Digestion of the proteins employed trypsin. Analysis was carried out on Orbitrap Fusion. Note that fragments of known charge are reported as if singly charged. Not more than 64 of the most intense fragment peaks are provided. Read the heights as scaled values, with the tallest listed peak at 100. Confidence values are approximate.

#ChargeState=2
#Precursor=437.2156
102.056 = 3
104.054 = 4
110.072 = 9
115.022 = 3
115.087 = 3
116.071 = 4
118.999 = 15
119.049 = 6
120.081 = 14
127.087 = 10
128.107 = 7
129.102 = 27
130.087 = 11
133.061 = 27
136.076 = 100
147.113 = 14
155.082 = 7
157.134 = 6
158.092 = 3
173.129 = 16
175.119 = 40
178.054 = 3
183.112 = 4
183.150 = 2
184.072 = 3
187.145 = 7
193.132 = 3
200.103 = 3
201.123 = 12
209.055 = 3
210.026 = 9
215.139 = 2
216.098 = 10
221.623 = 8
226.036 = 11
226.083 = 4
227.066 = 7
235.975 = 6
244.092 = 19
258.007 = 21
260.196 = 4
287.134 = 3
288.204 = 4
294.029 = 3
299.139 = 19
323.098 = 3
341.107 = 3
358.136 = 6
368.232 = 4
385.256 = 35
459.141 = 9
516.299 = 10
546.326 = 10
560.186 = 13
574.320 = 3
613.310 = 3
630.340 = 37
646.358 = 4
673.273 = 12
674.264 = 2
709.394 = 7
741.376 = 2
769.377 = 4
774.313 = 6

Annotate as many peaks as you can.
175.12,y1
288.20,y2
385.26,y3
516.30,y4
630.34,y5
244.09,b2
358.14,b3
158.09,y1-17
368.23,y3-17
613.31,y5-17
741.38,y6-17
226.08,b2-18
227.07,b2-17
341.11,b3-17
216.10,a2
104.05,immonium M

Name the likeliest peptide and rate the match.
DQNMPLR
Conf.: 99%

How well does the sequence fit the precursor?
The m/z should be 437.2160 in theory, so the error is -0.9 ppm.